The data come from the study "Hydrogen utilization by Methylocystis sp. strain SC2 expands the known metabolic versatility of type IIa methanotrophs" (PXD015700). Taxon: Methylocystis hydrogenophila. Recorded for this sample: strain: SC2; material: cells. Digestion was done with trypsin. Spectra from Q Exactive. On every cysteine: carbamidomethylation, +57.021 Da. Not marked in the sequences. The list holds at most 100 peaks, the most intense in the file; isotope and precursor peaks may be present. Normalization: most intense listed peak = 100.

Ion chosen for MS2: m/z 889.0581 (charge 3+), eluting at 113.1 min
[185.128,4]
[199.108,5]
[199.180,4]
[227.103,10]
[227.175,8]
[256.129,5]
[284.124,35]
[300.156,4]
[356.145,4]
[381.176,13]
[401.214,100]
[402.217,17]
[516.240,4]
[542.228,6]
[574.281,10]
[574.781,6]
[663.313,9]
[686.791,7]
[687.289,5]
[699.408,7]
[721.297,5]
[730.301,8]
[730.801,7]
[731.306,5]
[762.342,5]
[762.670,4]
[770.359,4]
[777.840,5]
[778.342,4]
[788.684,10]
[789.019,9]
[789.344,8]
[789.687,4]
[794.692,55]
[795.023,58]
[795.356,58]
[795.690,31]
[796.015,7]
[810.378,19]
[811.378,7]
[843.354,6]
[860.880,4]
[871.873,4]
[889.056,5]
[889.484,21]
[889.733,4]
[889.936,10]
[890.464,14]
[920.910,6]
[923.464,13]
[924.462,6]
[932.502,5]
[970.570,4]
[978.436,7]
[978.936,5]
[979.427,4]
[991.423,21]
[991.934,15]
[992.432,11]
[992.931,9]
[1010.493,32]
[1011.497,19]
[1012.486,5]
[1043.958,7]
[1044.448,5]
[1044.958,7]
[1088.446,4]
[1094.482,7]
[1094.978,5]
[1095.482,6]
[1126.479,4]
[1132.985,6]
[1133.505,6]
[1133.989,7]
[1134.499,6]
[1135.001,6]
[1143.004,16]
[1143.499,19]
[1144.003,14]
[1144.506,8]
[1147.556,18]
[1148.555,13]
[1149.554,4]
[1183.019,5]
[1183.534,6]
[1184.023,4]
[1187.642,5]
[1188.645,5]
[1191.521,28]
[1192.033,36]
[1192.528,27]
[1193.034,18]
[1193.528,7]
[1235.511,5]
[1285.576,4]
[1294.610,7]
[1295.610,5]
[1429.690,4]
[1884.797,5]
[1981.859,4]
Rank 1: PGEPPTMDTAENMFHSLFFDPER - very high
Modifications: none; Chemical formula: C118H169N29O38S2; Theoretical neutral mass: 2664.1625 Da; Bond coverage: 15 of 22; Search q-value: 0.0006; Protein match: DNA-directed RNA polymerase subunit beta (rpoB, A0ABX6EIZ4); Neutral mass: 2664.152 Da; Residues whose order the peaks leave open: P1-E3, T9-E11, N12-M13, P21-R23
Assignments:
internal PT: 199.108
internal EP: 227.103
a3: 256.129
b3: 284.124
b4: 381.176
y3: 401.214
y3 iso1: 402.217
y4: 516.240
internal PPTMD: 542.228
y9^2: 574.281
y9^2 iso1: 574.781
y5: 663.313
y12^2: 770.359
y20^3: 794.692
y20^3 iso1: 795.023
y20^3 iso2: 795.356
y20^3 iso3: 795.690
y6: 810.378
y6 iso1: 811.378
b16^2: 871.873
p^3: 889.056
y15^2: 920.910
y7: 923.464
y7 iso1: 924.462
y16^2: 978.436
y16^2 iso1: 978.936
y8: 1010.493
y8 iso1: 1011.497
y17^2: 1043.958
y18^2: 1094.482
y18^2 iso1: 1094.978
y18^2 iso2: 1095.482
b11: 1126.479
b20^2: 1132.985
y19-H2O^2: 1133.989
y19-H2O^2 iso1: 1134.499
y19-H2O^2 iso2: 1135.001
y19^2: 1143.004
y19^2 iso1: 1143.499
y19^2 iso2: 1144.003
y19^2 iso3: 1144.506
y9: 1147.556
y9 iso1: 1148.555
y9 iso2: 1149.554
y20-NH3^2: 1183.019
y20^2: 1191.521
y10: 1294.610
y10 iso1: 1295.610